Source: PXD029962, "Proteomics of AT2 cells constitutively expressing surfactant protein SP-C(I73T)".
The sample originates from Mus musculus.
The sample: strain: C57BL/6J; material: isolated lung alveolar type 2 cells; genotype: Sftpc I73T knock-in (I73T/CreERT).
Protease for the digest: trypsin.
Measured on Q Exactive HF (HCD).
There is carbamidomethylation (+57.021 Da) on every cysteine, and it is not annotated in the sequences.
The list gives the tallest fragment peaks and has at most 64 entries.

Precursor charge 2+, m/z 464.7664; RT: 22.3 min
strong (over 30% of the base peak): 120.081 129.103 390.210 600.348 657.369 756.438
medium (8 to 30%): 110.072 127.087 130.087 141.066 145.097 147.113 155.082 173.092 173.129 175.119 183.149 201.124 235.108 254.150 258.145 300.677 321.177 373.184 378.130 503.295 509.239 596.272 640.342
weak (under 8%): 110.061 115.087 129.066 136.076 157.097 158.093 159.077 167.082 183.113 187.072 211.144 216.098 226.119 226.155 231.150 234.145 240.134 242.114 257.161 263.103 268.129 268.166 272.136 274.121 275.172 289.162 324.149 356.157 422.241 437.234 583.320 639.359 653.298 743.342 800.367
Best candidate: ATVGPITNR [confident, 99%]
Modifications: none | Elemental formula: C39H69N13O13 | Intensity explained: 66% | Cleavages seen: 7 of 8 | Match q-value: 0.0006 | Organism: Mus musculus | Measured neutral mass: 927.518 Da
Annotation: 175.119: y1 | 289.162: y2 | 390.210: y3 | 503.295: y4 | 600.348: y5 | 300.677: y5++ | 657.369: y6 | 756.438: y7 | 173.092: b2 | 158.093: y1-NH3 | 272.136: y2-NH3 | 373.184: y3-NH3 | 583.320: y5-NH3 | 639.359: y6-H2O | 640.342: y6-NH3 | 155.082: b2-H2O | 254.150: b3-H2O | 145.097: a2 | 129.103: internal-VG-CO | 157.097: internal-VG | 173.129: internal-TV-CO | 183.113: internal-TV-H2O | 183.149: internal-PI-CO | 201.124: internal-TV | 211.144: internal-PI | 216.098: internal-TN | 240.134: internal-TVG-H2O | 258.145: internal-TVG | 268.166: internal-GPI